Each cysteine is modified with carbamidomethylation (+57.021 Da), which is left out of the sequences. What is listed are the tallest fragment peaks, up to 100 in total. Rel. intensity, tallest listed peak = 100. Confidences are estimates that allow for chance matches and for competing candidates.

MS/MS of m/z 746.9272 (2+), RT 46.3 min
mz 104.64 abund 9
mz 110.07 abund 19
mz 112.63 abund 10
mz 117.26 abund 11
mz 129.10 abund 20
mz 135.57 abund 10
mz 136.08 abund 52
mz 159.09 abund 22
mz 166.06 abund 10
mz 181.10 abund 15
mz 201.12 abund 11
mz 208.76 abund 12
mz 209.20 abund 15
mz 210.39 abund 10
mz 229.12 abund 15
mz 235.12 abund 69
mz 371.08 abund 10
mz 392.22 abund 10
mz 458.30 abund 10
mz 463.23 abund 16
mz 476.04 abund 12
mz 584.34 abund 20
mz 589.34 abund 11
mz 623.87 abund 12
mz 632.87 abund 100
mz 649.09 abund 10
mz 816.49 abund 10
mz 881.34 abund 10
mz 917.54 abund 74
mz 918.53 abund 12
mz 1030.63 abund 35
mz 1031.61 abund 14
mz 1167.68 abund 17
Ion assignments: 110.07 imm(H) | 129.10 y1-H2O | 201.12 a2 | 229.12 b2 | 235.12 int. PH | 463.23 b4 | 584.34 y10(2+) | 623.87 y11-H2O(2+) | 632.87 y11(2+) | 816.49 y7 | 917.54 y8 | 1030.63 y9 | 1167.68 y10
Proposed peptide: DLPHITVDRLVSK
Match probability: 90%
Modified residues: none; Mass error: -0.7 ppm; Intensity explained: 61%; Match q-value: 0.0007; Residues the ladder does not order: D1-L2, V7-K13

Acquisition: The sample was taken from Homo sapiens. Peptides were generated by digestion with trypsin. Spectra from Q Exactive HF.